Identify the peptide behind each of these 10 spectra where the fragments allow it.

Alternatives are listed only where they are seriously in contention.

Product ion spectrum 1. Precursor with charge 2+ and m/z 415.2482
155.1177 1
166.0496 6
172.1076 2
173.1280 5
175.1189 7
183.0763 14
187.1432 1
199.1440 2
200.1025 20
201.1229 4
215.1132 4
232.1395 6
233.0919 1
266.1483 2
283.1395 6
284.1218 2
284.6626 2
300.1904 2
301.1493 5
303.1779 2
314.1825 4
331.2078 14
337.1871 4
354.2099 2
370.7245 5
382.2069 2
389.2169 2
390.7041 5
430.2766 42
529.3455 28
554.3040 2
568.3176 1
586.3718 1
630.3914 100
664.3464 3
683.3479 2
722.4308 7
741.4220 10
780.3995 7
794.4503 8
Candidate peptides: {"AQTVVVGR": "99%"}
Annotation: 172.11 (a2), 173.13 (internal TV-CO), 175.12 (y1), 183.08 (b2-NH3), 199.14 (internal VV), 200.10 (b2), 201.12 (internal TV), 215.11 (y2-NH3), 232.14 (y2), 283.14 (b3-H2O), 284.12 (b3-NH3), 300.19 (internal TVV), 301.15 (b3), 314.18 (y3-NH3), 331.21 (y3), 370.72 (y7-H2O 2+), 382.21 (b4-H2O), 430.28 (y4), 529.35 (y5), 630.39 (y6), 741.42 (y7-NH3)

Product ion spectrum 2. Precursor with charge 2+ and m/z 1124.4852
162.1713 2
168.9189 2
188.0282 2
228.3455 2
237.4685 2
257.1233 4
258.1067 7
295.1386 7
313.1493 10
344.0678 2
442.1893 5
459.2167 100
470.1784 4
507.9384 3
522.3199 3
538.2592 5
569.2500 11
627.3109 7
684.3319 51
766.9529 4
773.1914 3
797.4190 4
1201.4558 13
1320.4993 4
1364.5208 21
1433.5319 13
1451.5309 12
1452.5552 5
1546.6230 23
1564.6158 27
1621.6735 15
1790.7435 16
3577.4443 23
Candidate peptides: {"NSMHVDMADEAYSIGPAPSQQ": "90%"}
Annotation: 257.12 (y2-H2O), 258.11 (y2-NH3), 295.14 (internal PSQ-H2O), 313.15 (internal PSQ), 442.19 (y4-NH3), 459.22 (y4), 470.18 (b4), 569.25 (b5), 627.31 (y6), 684.33 (y7), 797.42 (y8), 1201.46 (b11), 1364.52 (b12), 1433.53 (b13-H2O), 1451.53 (b13), 1546.62 (b14-H2O), 1564.62 (b14), 1621.67 (b15)

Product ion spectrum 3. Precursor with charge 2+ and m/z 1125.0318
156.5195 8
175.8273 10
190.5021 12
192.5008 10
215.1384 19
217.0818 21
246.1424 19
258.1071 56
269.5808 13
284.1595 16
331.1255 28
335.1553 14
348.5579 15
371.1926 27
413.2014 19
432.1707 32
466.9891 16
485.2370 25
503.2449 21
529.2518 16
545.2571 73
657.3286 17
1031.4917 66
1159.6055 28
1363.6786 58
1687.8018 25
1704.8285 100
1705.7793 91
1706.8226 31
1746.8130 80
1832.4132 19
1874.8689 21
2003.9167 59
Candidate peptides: {"ITSENPDEGFKPSSGTVQELN": "90%"}
Annotation: 215.14 (b2), 217.08 (internal SE), 246.14 (y2), 258.11 (internal QE), 284.16 (b3-H2O), 331.13 (internal SEN), 371.19 (internal QEL), 413.20 (b4-H2O), 432.17 (internal TSEN), 485.24 (y4-H2O), 503.24 (y4), 545.26 (b5), 1031.49 (y10), 1159.61 (y11), 1363.68 (y13), 1746.81 (b17), 1874.87 (b18), 2003.92 (b19)

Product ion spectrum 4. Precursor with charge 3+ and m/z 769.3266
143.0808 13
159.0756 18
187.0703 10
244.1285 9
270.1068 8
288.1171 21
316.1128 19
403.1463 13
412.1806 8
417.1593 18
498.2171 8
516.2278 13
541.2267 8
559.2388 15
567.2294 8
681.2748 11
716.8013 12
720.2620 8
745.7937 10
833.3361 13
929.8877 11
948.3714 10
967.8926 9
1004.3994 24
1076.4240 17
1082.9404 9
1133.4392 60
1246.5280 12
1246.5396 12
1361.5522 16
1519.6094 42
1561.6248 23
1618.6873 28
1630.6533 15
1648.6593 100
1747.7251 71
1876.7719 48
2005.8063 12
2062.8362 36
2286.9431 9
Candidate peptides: {"AATGEEVSAEDLGGADLHC[+305.0682]R": "40%"}
Annotation: 143.08 (b2), 159.08 (internal TG), 187.07 (internal GE), 244.13 (b3), 270.11 (internal TGE-H2O), 288.12 (internal TGE), 316.11 (internal GEE), 403.15 (internal SAED), 412.18 (b5-H2O), 417.16 (internal TGEE), 541.23 (b6-H2O), 559.24 (b6), 567.23 (y8 2+), 681.27 (y10 2+), 720.26 (y3), 745.79 (y11 2+), 833.34 (y4), 929.89 (y15-H2O 2+), 948.37 (y5), 1076.42 (y7), 1133.44 (y8), 1246.53 (y9), 1361.55 (y10), 1561.62 (y12), 1630.65 (y13-H2O), 1648.66 (y13), 1747.73 (y14), 1876.77 (y15), 2005.81 (y16), 2062.84 (y17)

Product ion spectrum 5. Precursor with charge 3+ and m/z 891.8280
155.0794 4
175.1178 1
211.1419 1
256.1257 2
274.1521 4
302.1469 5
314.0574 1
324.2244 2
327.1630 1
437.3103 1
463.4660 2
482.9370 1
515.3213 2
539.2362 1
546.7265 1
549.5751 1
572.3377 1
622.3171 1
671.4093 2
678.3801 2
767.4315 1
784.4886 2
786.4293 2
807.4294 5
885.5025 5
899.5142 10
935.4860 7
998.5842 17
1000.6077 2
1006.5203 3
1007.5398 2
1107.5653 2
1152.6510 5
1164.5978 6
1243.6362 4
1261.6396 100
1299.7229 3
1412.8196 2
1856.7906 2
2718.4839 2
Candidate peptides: {"IPLITFVDVPGFLPGTAQEYGGIIR": "99%"}
Annotation: 155.08 (internal PG), 175.12 (y1), 211.14 (b2), 256.13 (internal PGT), 302.15 (internal PGF), 324.22 (b3), 327.16 (internal PGTA), 437.31 (b4), 515.32 (y5), 572.34 (internal PLITF), 622.32 (y12-H2O 2+), 671.41 (internal PLITFV), 678.38 (y6), 784.49 (b7), 807.43 (y7), 899.51 (b8), 935.49 (y8), 998.58 (b9), 1006.52 (y9), 1107.57 (y10), 1152.65 (b11), 1164.60 (y11), 1243.64 (y12-H2O), 1261.64 (y12), 1299.72 (b12), 1412.82 (b13)

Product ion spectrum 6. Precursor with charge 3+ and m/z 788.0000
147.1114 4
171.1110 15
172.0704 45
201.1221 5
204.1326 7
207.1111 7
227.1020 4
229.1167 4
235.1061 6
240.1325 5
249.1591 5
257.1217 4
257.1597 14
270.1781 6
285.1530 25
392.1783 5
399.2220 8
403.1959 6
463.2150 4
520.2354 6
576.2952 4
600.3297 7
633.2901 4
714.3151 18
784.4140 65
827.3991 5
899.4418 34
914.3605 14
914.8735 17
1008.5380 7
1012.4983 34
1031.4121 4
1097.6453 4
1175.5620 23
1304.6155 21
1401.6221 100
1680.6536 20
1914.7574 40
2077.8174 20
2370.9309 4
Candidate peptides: {"GNLYSFGC[+119.0041]PEYGQLGHNSDGK": "40%"}
Annotation: 147.11 (y1), 171.11 (internal LG), 172.07 (b2), 204.13 (y2), 207.11 (internal SF-CO), 227.10 (internal PE), 235.11 (internal SF), 257.16 (a3), 285.15 (b3), 520.24 (y5), 714.32 (y7), 827.40 (y8), 914.36 (y16 2+), 1175.56 (y11), 1401.62 (y13), 1680.65 (y15), 1914.76 (y17), 2077.82 (y18)

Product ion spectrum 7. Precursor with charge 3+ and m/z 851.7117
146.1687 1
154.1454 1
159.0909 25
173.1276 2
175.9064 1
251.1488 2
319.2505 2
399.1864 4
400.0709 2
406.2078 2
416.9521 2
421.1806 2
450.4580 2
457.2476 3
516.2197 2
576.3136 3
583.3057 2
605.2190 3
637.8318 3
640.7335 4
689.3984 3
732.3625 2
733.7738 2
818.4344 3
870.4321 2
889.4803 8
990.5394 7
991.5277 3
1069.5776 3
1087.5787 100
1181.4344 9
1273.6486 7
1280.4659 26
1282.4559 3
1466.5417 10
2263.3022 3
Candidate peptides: {"HLC[+305.0682]GDTNYAWPTAEIAVMGAK": "35%"}
Annotation: 159.09 (imm(W)), 251.15 (b2), 399.19 (internal PTAE), 406.21 (y4), 576.31 (y6), 583.31 (internal PTAEIA), 605.22 (b8 2+), 640.73 (b9 2+), 689.40 (y7), 733.77 (b10 2+), 818.43 (y8), 889.48 (y9), 990.54 (y10), 1069.58 (y11-H2O), 1087.58 (y11), 1273.65 (y12), 1280.47 (b9), 1466.54 (b10)

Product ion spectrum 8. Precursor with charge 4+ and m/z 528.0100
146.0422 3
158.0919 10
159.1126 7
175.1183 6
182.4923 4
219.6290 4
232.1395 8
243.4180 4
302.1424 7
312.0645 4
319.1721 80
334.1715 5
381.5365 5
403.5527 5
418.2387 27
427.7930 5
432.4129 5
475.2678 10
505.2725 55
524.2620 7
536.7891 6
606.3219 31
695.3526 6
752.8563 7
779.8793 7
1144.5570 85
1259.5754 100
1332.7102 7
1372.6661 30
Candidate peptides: {"DPSLPLLELQDIMTSVSGR plus a calcium ion in place of two protons (+37.947 Da), site not determined": "90%"}
Annotation: 158.09 (y1-NH3), 175.12 (y1), 232.14 (y2), 302.14 (y3-NH3), 319.17 (y3), 418.24 (y4), 505.27 (y5), 606.32 (y6), 1144.56 (b10), 1259.58 (b11), 1372.67 (b12)

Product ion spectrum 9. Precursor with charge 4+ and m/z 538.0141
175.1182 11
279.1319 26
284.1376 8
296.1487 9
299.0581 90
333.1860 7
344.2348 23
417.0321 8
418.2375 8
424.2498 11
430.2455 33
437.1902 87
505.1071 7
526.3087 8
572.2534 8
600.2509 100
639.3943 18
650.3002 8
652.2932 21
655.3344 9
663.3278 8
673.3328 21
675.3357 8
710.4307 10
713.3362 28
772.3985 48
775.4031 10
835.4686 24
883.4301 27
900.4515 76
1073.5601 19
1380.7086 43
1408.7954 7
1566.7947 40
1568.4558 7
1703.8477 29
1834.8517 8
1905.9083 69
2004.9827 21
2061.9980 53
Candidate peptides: {"SGVSDHWALD(-18.01)DHHALHLTR": "40%", "SGVSDHWALDD(-18.01)HHALHLTR": "40%", "SGVSD(-18.01)HWALDDHHALHLTR": "5%"}
Too few site-determining ions to place the modification firmly.
Annotation for the first candidate: 175.12 (y1), 424.25 (y7 2+), 526.31 (y4), 639.39 (y5), 655.33 (y11 2+), 710.43 (y6), 1380.71 (y12), 1566.79 (y13), 1703.85 (y14), 1905.91 (y16), 2004.98 (y17), 2062.00 (y18)

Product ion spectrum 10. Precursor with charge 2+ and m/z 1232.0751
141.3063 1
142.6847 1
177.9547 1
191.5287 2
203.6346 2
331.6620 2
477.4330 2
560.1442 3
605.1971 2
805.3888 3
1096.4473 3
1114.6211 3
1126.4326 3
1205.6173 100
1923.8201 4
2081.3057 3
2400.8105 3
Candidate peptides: no reliable match

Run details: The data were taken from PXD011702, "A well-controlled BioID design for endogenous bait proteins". The sample derives from Homo sapiens. The digesting enzyme was trypsin. Instrument: Q Exactive. Note that fragments of known charge are reported as if singly charged.